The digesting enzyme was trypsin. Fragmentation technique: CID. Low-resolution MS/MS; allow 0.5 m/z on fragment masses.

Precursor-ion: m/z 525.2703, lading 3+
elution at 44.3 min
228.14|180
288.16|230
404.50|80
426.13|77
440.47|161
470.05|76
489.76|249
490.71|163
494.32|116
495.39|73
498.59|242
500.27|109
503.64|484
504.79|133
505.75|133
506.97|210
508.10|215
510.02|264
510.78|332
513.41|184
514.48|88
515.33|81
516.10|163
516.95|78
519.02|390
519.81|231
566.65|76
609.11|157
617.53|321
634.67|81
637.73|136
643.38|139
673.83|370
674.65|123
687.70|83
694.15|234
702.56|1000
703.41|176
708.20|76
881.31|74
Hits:
1) [+57.0215]-IGITNHDEYSLVR	0.80
2) something unlisted	0.20
Neutral mass: 1572.789 Da
Annotated peaks: b2 228.14; y8²⁺ 510.02; y9²⁺ 566.65; y10²⁺ 617.53; y11²⁺ 673.83; y12²⁺ 702.56; y7 881.31